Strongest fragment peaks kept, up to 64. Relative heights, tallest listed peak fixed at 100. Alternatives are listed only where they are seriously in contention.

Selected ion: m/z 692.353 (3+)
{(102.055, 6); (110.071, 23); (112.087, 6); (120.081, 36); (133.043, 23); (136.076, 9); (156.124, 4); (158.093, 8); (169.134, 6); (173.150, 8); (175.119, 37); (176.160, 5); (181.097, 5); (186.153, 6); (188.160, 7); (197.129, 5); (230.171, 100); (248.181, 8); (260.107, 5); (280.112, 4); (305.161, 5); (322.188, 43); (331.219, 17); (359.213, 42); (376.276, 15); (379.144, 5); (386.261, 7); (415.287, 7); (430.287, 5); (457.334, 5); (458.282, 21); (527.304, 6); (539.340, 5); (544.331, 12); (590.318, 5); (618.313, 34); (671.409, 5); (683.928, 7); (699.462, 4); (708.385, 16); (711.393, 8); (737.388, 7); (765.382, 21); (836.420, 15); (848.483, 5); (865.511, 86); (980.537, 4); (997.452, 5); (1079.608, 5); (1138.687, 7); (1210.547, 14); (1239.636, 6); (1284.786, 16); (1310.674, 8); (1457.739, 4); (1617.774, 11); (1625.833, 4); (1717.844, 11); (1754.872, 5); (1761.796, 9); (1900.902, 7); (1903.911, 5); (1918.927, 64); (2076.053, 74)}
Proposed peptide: [+229.1629]-EVC[+57.0215]FAC[+57.0215]VDGK[+229.1629]EFR (99%)
Modifications: a TMT 6/10/11-plex tag on the N-terminus, carbamidomethylation on C3, carbamidomethylation on C6 and a TMT 6/10/11-plex tag on K10; Elemental formula: C85[13C]8H145N21[15N]2O26S2; Share of listed intensity explained: 62%; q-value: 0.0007; Source protein: Clathrin heavy chain 1 (CLTC, Q00610); Position in protein: 1255-1267; Species: Homo sapiens; Neutral mass: 2074.037 Da; Residues the ladder does not order: G9-E11
Assignments: 175.119 is y1, 322.188 is y2, 865.511 is y5, 980.537 is y6, 1079.608 is y7, 1239.636 is y8, 1310.674 is y9, 1457.739 is y10, 1617.774 is y11, 359.213 is b1, 458.282 is b2, 618.313 is b3, 765.382 is b4, 836.420 is b5, 1210.547 is b8, 158.093 is y1-NH3, 305.161 is y2-NH3, 848.483 is y5-NH3, 331.219 is a1, 430.287 is a2, 590.318 is a3, 737.388 is a4, 260.107 is internal VC[+57.0215], 379.144 is internal C[+57.0215]FA, 415.287 is internal GK[+229.1629], 544.331 is internal GK[+229.1629]E, 102.055 is imm. E, 112.087 is imm. R-NH3, 120.081 is imm. F, 133.043 is imm. C(cam), 230.171 is tag ion

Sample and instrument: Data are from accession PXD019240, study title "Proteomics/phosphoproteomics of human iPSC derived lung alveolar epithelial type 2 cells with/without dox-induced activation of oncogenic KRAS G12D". Species: Homo sapiens. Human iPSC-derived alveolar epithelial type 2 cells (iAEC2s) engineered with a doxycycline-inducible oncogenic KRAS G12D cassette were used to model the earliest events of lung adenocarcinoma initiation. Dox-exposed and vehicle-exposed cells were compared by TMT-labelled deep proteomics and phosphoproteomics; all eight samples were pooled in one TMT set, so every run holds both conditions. Cleavage enzyme: trypsin. Acquisition was done on Q Exactive HF-X. The software merged each recognised isotope cluster into one peak at charge 1.